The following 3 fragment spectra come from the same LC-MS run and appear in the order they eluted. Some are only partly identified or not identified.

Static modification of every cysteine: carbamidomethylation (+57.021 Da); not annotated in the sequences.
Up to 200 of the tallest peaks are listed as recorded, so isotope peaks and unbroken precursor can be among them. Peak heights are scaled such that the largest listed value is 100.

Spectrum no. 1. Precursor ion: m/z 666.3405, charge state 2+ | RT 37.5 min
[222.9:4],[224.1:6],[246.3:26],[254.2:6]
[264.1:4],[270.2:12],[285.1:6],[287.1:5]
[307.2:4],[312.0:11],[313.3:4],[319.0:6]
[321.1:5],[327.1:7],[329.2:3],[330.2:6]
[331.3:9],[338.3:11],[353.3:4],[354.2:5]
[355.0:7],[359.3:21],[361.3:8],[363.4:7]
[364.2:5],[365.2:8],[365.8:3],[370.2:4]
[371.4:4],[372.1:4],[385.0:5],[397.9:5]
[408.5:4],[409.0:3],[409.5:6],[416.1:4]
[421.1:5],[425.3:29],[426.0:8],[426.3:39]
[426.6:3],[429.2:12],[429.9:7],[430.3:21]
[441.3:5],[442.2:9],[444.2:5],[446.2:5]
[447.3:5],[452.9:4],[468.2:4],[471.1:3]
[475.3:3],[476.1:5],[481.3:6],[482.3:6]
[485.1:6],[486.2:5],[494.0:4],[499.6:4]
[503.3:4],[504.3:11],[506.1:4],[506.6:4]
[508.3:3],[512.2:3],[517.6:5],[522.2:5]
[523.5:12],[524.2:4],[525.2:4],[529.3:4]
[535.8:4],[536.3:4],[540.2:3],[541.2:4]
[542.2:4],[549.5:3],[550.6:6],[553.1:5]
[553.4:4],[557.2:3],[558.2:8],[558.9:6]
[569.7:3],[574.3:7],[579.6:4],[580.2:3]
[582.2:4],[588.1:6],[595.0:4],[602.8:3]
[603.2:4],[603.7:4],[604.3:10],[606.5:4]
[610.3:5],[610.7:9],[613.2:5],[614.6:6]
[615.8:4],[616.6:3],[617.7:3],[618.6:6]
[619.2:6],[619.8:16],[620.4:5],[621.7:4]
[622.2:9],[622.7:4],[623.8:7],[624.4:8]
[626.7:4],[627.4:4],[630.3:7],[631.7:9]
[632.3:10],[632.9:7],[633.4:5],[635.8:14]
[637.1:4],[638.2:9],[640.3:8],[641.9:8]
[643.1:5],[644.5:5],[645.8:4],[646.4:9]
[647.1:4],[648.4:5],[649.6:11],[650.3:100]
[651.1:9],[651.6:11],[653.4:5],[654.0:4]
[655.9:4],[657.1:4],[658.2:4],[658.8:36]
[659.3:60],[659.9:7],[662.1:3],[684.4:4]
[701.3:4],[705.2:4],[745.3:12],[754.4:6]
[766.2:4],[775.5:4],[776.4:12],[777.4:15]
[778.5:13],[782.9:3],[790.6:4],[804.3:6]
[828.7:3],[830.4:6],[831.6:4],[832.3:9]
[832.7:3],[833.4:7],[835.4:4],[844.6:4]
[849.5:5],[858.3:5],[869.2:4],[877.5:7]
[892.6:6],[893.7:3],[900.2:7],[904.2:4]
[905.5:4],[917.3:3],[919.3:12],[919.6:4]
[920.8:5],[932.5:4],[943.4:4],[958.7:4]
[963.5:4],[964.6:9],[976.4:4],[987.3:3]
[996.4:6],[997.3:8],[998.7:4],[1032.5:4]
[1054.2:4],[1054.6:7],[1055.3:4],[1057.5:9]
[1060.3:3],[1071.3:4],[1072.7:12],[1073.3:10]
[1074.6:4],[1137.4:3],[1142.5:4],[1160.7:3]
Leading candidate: no confident match

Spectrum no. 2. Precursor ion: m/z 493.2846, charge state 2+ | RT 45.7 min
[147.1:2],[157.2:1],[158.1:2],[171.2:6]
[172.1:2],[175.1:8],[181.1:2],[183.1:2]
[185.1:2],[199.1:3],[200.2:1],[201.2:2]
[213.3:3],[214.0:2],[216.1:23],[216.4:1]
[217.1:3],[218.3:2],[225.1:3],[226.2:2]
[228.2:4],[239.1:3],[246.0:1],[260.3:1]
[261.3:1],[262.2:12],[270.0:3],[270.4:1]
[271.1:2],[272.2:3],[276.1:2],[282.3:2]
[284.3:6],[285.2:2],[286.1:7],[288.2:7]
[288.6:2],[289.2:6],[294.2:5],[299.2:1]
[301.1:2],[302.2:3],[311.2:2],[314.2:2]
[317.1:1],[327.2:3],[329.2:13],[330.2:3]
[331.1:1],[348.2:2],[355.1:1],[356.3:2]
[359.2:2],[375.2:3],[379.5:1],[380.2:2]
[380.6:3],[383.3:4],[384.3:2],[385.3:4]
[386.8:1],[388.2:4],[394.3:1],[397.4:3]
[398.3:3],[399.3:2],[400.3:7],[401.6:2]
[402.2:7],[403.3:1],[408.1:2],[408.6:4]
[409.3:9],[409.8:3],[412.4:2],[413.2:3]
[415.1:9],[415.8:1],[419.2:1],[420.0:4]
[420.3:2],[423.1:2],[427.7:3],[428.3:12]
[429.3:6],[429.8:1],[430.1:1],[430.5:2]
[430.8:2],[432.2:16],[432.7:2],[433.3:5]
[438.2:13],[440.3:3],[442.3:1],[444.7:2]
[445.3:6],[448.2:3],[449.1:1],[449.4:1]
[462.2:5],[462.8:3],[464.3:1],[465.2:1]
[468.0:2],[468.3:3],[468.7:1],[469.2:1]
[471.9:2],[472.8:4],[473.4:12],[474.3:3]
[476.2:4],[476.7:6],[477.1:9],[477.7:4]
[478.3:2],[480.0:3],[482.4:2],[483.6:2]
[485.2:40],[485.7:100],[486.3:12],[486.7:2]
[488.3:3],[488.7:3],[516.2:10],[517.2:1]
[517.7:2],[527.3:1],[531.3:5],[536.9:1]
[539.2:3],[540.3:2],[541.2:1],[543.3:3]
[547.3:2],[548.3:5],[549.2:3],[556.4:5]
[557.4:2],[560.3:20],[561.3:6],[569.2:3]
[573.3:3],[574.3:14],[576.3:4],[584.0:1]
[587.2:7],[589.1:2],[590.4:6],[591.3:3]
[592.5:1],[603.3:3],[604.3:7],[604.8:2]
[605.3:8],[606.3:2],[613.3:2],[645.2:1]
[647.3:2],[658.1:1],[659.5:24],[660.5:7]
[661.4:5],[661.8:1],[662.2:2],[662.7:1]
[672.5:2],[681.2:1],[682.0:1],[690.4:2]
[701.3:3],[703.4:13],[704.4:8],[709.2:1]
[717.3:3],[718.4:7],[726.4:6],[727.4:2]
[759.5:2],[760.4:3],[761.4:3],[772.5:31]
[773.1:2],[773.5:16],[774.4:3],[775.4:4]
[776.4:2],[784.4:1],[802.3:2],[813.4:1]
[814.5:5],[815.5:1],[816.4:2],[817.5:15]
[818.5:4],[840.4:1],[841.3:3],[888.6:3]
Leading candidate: none found

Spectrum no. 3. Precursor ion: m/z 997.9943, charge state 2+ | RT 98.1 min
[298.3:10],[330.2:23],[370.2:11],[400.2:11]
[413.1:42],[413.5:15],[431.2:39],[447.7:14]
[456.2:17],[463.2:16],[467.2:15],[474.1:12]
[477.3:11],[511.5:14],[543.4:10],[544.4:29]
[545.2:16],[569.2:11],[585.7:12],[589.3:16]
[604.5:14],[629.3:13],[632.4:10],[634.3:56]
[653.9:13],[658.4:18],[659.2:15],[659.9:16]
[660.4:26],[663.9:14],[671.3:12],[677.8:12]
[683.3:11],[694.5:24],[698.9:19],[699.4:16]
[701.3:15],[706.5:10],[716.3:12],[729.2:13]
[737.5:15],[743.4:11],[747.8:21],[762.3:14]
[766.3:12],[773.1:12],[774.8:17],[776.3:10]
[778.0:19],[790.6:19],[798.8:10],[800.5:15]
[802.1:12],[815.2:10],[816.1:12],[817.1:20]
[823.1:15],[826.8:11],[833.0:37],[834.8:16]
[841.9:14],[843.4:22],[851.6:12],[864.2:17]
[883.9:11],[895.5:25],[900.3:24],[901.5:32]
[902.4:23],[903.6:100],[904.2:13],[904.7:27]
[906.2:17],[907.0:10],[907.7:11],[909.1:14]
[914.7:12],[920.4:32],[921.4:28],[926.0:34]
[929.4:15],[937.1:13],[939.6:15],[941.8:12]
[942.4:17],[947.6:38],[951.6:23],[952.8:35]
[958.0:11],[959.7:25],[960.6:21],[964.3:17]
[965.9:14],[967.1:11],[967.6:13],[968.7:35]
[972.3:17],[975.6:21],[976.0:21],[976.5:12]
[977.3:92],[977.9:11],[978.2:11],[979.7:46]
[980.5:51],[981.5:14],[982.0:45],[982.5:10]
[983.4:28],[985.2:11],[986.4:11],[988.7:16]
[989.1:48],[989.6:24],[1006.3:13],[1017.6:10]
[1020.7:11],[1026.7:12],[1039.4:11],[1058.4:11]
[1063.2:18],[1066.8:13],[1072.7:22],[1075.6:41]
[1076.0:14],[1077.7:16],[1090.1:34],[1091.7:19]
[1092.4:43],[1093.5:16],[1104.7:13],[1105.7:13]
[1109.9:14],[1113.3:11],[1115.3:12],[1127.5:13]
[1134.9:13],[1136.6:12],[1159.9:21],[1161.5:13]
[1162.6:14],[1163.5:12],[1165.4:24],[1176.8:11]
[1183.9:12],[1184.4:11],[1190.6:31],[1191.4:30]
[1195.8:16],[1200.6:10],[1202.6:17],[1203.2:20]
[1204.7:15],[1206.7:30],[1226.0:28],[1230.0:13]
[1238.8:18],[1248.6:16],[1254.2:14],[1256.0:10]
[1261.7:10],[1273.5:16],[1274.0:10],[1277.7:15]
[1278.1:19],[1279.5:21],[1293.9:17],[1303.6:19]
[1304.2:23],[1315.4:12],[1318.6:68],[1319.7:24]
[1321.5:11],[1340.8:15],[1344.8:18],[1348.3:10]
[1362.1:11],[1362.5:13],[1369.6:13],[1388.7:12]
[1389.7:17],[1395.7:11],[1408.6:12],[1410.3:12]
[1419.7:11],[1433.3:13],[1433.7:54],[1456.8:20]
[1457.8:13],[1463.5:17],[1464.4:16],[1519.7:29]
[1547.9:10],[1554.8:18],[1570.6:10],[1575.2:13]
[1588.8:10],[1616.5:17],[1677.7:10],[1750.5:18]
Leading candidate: unknown

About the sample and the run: The analysed material came from Prymnesium parvum. The sample: strain: 12B1; material: lyophilized cell pellet; extract: tryptic peptides (urea/SDS lysate). The sample was digested using trypsin. Spectra from Orbitrap Fusion, fragmentation method CID. Fragment tolerance: 0.5 m/z.